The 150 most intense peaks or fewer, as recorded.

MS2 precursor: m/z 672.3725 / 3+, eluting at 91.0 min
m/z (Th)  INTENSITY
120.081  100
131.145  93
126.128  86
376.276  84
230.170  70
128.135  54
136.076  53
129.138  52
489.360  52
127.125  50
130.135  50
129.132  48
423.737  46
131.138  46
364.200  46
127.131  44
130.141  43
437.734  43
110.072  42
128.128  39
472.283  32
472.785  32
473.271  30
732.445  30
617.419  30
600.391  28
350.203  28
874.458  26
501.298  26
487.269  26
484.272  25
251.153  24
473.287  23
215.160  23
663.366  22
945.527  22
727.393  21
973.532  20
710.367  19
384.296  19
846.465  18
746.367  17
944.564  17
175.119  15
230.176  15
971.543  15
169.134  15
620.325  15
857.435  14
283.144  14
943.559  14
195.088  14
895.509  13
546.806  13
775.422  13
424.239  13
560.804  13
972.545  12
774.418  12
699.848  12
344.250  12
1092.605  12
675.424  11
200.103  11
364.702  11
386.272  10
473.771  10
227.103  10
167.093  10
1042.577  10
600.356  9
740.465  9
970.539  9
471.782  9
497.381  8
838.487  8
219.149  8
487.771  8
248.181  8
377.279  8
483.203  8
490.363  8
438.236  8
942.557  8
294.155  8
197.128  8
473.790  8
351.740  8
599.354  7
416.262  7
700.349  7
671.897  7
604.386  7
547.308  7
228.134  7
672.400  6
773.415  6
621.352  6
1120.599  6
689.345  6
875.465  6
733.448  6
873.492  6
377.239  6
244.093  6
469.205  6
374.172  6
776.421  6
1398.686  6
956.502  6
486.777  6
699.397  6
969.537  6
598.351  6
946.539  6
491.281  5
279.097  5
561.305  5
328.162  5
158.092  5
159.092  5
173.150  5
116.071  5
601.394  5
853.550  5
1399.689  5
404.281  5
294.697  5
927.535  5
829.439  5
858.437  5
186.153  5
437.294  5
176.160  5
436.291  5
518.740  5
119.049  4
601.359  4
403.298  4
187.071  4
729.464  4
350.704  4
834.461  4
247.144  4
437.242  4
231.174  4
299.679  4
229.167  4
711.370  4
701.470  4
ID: [+229.1629]-RDPEFVFYDQLK[+229.1629]
ID confidence: 0.99
Elemental formula: C89[13C]8H145N19[15N]2O25 | Bond coverage: 11 of 11 | Species: Homo sapiens | Observed mass: 2014.096 Da | Order taken from the database: none
Labelled peaks:
120.081 → F immonium
126.128 → tag reporter
127.125 → tag reporter
127.131 → tag reporter
128.128 → tag reporter
128.135 → tag reporter
129.132 → tag reporter
129.138 → tag reporter
130.135 → tag reporter
130.141 → tag reporter
131.138 → tag reporter
131.145 → tag reporter
136.076 → Y immonium
219.149 → int(FV-28)
227.103 → int(PE)
230.170 → tag ion
231.174 → tag ion iso1
244.093 → int(DQ)
247.144 → int(FV)
251.153 → b2^2+
279.097 → int(YD)
299.679 → b3^2+
364.200 → b4^2+
364.702 → b4^2+ iso1
374.172 → int(PEF)
376.276 → y1
377.279 → y1 iso1
386.272 → b1
437.734 → b5^2+
438.236 → b5^2+ iso1
484.272 → b2-17
487.269 → b6^2+
487.771 → b6^2+ iso1
489.360 → y2
490.363 → y2 iso1
501.298 → b2
560.804 → b7^2+
561.305 → b7^2+ iso1
598.351 → b3
600.391 → y3-17
601.394 → y3-17 iso1
617.419 → y3
699.397 → a4
699.848 → b9^2+
700.349 → b9^2+ iso1
710.367 → b4-17
711.370 → b4-17 iso1
727.393 → b4
732.445 → y4
733.448 → y4 iso1
846.465 → a5
857.435 → b5-17
858.437 → b5-17 iso1
874.458 → b5
875.465 → b5 iso1
895.509 → y5
956.502 → b6-17
973.532 → b6
1042.577 → y6
1092.605 → a7
1120.599 → b7
1398.686 → b9
1399.689 → b9 iso1

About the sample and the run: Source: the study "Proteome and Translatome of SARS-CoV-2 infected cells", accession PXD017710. Species sampled: Homo sapiens. Recorded for this sample: run type: fraction series; material: cells; fraction: 4. Proteins were digested with trypsin. Setup: Q Exactive HF, HCD.